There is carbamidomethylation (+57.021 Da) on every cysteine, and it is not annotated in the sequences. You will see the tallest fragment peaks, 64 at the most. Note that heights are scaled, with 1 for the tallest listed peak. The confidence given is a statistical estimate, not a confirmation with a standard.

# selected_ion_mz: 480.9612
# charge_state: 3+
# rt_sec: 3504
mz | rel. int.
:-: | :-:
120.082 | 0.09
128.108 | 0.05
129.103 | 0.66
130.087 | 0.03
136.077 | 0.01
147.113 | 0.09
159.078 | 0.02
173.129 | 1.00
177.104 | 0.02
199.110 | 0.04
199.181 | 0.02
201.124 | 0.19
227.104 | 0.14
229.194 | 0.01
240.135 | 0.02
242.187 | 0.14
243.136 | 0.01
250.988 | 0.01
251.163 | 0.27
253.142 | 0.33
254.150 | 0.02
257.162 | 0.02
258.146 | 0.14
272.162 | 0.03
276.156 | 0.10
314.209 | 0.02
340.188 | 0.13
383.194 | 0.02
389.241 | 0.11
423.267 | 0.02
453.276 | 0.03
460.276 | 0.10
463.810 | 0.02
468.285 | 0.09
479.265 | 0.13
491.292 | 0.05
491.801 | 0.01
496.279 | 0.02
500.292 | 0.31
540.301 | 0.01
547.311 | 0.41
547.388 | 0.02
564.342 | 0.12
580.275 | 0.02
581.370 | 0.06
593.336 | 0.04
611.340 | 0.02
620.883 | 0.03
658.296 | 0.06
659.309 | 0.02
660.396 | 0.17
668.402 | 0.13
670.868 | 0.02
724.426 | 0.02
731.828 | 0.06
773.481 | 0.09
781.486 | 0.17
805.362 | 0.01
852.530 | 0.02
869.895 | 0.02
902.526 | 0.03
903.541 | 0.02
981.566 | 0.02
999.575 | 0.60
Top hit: SILKPELLSAIEK
Match confidence: 99%
PTMs: none
Formula: C66H117N15O20
Calculated monoisotopic mass: 1439.8599 Da
Bonds covered: 11 of 12
From protein: UBX domain-containing protein 6 (UBXN6, Q9BZV1)
Location: 427-439
Organism: Homo sapiens
Precursor neutral mass: 1439.862 Da
Matched peaks:
| m/z | ion |
|---|---|
| 129.103 | y1-H2O |
| 130.087 | y1-NH3 |
| 147.113 | y1 |
| 159.078 | int(SA) |
| 173.129 | a2 |
| 199.110 | int(PE-CO) |
| 201.124 | b2 |
| 227.104 | int(PE) |
| 242.187 | int(LK) |
| 243.136 | int(EL) |
| 254.150 | int(LSA-H2O) |
| 258.146 | y2-H2O |
| 272.162 | int(LSA) |
| 276.156 | y2 |
| 314.209 | b3 |
| 340.188 | int(PEL) |
| 389.241 | y3 |
| 460.276 | y4 |
| 468.285 | int(LKPE) |
| 491.292 | y9-H2O²⁺ |
| 500.292 | y9²⁺ |
| 540.301 | int(PELLS) |
| 547.311 | y5 |
| 564.342 | y10²⁺ |
| 611.340 | int(PELLSA) |
| 620.883 | y11²⁺ |
| 660.396 | y6 |
| 668.402 | b6 |
| 773.481 | y7 |
| 781.486 | b7 |
| 902.526 | y8 |
| 981.566 | y9-H2O |
| 999.575 | y9 |

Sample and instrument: The sample derives from Homo sapiens. Fragmented using HCD.